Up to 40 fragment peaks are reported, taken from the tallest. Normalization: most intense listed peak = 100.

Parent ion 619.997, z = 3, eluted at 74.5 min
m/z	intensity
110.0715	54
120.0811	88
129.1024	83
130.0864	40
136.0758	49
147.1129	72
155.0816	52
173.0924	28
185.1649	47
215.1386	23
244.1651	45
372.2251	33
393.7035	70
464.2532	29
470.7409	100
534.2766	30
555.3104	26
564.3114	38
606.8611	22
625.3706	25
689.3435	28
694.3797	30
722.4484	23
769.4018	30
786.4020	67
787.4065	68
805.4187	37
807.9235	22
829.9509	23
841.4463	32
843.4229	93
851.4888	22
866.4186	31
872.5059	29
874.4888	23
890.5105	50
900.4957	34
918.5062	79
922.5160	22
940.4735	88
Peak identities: y1 (147.1129), y4 (372.2251), y7 (689.3435), y8 (786.4020), y8++ (393.7035), y9 (843.4229), y10 (940.4735), y10++ (470.7409), b7 (805.4187), b8 (918.5062), y1-H2O (129.1024), y1-NH3 (130.0864), b7-H2O (787.4065), b8-H2O (900.4957), a2 (173.0924), a8 (890.5105), internal-PG (155.0816), internal-TL (215.1386), imm F (120.0811)
Peptide call: EASLRFTLPGPSTEGPAK
Match confidence: 0.90
PTMs: none | Monoisotopic mass: 1856.9632 Da | Bond coverage: 7 of 17 | Protein match: Protein rogdi homolog (Rogdi, Q3TDK6) | Organism: Mus musculus

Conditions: The sample was obtained from Mus musculus. The digest was prepared with trypsin. The instrument was Q Exactive HF, and the fragmentation method was HCD.